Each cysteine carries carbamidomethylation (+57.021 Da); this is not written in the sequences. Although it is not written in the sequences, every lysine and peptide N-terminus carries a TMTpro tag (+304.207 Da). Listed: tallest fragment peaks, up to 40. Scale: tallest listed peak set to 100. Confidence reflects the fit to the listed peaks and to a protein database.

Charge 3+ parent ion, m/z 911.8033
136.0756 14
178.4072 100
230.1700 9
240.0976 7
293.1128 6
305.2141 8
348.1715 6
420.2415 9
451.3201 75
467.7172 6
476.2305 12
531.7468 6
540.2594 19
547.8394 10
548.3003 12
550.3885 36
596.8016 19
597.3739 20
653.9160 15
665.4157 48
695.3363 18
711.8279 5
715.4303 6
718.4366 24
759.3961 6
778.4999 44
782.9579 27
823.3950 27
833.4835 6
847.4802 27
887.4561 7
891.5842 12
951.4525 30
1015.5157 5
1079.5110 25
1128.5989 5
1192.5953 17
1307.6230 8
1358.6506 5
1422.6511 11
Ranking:
1) DQM[Oxidation]QQQLN[Deamidated]DYEQLLDVK (secure)
PTMs: oxidation on M3 and deamidation on N8; Precursor error: +2.1 ppm; Matched intensity: 57%; Bond coverage: 14 of 16; Protein match: Lamin-B1 (LMNB1, P20700); Precursor neutral mass: 2732.388 Da; Order taken from the database: Y10-Q12
Labelled peaks:
- 136.0756: imm. Y
- 293.1128: internal YE
- 305.2141: intact tag
- 420.2415: b1
- 451.3201: y1
- 548.3003: b2
- 550.3885: y2
- 665.4157: y3
- 695.3363: b3
- 759.3961: b4-CH4SO
- 778.4999: y4
- 823.3950: b4
- 887.4561: b5-CH4SO
- 891.5842: y5
- 951.4525: b5
- 1015.5157: b6-CH4SO
- 1079.5110: b6
- 1128.5989: b7-CH4SO
- 1192.5953: b7
- 1307.6230: b8
- 1358.6506: b9-CH4SO
- 1422.6511: b9

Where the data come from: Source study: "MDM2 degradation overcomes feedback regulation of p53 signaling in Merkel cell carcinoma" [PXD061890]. Material from Homo sapiens was analysed. The protease here was trypsin. The peptide ions were fragmented by HCD; the mass spectrometer was Orbitrap Fusion Lumos.